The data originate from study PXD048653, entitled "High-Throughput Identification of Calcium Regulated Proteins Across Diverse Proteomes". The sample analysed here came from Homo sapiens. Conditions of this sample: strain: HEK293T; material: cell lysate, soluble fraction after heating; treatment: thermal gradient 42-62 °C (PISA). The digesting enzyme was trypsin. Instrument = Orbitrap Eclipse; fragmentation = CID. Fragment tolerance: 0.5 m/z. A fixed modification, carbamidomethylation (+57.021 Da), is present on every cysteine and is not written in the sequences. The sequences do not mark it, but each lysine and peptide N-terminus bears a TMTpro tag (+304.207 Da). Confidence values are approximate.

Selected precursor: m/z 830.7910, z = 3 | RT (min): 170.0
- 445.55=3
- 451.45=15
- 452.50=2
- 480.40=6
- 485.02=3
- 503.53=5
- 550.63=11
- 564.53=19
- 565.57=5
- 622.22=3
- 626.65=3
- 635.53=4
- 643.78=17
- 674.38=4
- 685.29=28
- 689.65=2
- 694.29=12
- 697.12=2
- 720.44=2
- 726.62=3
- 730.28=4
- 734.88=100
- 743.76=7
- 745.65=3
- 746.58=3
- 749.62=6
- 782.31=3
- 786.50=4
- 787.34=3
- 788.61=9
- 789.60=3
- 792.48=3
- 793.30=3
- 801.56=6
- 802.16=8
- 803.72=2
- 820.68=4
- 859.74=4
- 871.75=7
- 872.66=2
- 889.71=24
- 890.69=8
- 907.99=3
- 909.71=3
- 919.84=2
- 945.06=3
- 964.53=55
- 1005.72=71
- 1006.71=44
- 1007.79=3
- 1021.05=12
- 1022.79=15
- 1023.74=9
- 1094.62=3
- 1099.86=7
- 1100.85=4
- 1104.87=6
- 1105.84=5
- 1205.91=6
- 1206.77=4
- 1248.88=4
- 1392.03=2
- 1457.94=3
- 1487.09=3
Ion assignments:
503.53,y8++
550.63,b8++
643.78,b9++
685.29,b10-H2O++
689.65,b4
694.29,b10++
734.88,b11-H2O++
743.76,b11++
745.65,y6
788.61,b5
789.60,b5 13C
801.56,y13++
871.75,b6-H2O
872.66,b6-H2O 13C
889.71,b6
890.69,b6 13C
964.53,b15-H2O++
1005.72,y8
1006.71,y8 13C
1099.86,b8
1100.85,b8 13C
1104.87,y9
1105.84,y9 13C
1205.91,y10
1206.77,y10 13C
Sequences that fit:
#1 VADVVTPLWTVPYAEQLER | 99%
Mods: only the fixed ones
Elemental formula: C109[13C]7H181N25[15N]2O33
Calculated mass: 2489.3491 Da
Mass error: +0.8 ppm
Backbone bonds with an ion: 8 of 18
From protein: tRNA (uracil-5-)-methyltransferase homolog A (TRMT2A, Q8IZ69)
Protein positions: 168-186
Organism: Homo sapiens
Neutral mass: 2489.351 Da
Order not fixed by the main ion series: V1-V4, P7-L8, P12-Y13, A14-R19